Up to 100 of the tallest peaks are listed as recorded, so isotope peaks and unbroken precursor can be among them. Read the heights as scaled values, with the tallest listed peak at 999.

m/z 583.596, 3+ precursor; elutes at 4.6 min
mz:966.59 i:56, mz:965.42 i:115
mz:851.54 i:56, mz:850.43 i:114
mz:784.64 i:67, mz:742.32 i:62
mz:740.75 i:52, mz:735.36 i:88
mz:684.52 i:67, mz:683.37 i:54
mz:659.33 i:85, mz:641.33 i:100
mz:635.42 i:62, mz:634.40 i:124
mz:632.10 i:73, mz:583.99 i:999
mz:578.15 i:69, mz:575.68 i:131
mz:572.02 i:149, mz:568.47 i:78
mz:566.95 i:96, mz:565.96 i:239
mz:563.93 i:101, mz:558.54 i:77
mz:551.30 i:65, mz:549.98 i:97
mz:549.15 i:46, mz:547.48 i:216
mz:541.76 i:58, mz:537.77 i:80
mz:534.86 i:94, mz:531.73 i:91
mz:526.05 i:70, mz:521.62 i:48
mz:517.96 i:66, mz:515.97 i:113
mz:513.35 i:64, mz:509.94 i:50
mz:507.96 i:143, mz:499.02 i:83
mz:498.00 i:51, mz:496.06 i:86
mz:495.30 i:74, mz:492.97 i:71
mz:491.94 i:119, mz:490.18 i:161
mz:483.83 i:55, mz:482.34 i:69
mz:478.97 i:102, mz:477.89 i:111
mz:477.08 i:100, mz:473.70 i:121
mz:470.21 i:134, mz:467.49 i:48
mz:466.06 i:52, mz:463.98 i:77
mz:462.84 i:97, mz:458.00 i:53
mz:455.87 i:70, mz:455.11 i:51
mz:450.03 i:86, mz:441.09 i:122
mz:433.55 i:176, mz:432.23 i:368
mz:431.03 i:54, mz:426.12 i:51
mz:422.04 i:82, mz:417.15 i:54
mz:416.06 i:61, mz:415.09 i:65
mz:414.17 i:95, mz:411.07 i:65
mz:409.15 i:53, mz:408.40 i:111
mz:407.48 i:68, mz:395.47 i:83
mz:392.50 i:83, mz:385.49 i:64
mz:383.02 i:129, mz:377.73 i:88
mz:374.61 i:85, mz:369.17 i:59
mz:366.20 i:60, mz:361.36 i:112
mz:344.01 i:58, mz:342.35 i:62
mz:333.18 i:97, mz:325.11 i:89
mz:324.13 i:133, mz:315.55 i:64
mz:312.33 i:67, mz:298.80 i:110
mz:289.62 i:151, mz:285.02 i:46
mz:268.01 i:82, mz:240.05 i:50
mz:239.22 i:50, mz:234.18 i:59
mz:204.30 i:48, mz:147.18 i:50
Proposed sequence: GRGHSTSTDDTSDPTSK
Match probability: 99%
Modifications: none
Elemental formula: C67H109N23O32
Monoisotopic mass: 1747.7609 Da
Intensity explained: 21%
Cleavages seen: 12 of 16
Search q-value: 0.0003
From protein: Carboxypeptidase D (Cpd, O89001)
Assigned peaks: 147.18: y1 | 234.18: y2 | 298.80: b6^2 | 342.35: b7^2 | 408.40: b4 | 432.23: y4 | 495.30: b5 | 507.96: b10^2 | 547.48: y5 | 558.54: b11^2 | 634.40: y6 | 635.42: y6+i | 659.33: b13^2 | 683.37: b7 | 735.36: y7 | 850.43: y8 | 851.54: y8+i | 965.42: y9 | 966.59: y9+i

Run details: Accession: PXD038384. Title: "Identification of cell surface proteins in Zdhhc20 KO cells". Taxon: Mus musculus. Cell surface proteins biotinylated with Sulfo-NHS-SS-biotin and enriched, then digested; about 1 µg loaded on Evotips and separated on an Evosep One (15 cm column, 44 min) coupled to an Orbitrap Fusion Lumos, positive mode, with ion trap CID MS2. Sample conditions: material: pancreatic cancer cells; genotype: wild type (parental); extract: cell surface biotinylation enrichment. The peptides come from proteins digested with trypsin. Fragmentation by HCD; spectra measured on Orbitrap Fusion Lumos. Fragments were measured at unit resolution, so match them within 0.5 m/z.